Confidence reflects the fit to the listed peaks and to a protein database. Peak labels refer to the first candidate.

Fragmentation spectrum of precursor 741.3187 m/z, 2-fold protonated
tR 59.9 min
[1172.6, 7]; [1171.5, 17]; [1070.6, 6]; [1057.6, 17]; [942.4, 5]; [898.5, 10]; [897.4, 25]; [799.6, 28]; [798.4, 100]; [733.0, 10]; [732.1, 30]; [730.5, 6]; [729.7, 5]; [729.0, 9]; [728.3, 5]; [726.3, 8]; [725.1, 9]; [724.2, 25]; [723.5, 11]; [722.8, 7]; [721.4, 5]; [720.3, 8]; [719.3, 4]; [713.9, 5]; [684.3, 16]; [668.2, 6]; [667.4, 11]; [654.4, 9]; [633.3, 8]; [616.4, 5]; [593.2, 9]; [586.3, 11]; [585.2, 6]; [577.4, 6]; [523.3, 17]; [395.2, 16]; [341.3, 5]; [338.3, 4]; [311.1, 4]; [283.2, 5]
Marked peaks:
y_7	798.4
p-H2O²⁺	732.1
y_7+i	799.6
y_8	897.4
y_9	1057.6
y_10	1171.5
y_4	523.3
y_3	395.2
b_5	684.3
y_10²⁺	586.3
b_5-NH3	667.4
y_8+i	898.5
y_5	654.4
y_10+i	1172.6
y_10-H2O²⁺	577.4
b_4	585.2
b_5-NH3+i	668.2
b_9-NH3	1070.6
a_2	283.2
b_8-NH3	942.4
b_2	311.1
y_2	338.3
Best hit: FYNC(cam)VGSMQGYR
Conf.: high, 99%
Modifications: carbamidomethylation on C4; Theoretical neutral mass: 1480.6228 Da; Bond coverage: 8 of 11; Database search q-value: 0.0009; Precursor neutral mass: 1480.623 Da; Order taken from the database: F1-Y2, G6-S7, Y11-R12

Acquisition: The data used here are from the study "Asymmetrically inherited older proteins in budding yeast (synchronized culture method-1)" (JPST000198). The sample material stems from Saccharomyces cerevisiae. Sample conditions: material: mother cells; treatment: alpha-factor synchronization; time: one cell cycle after G1 release; fraction: fraction 21. The sample was digested using trypsin. Instrument: LTQ Orbitrap. Fragment masses are of low resolution, good to about 0.5 m/z.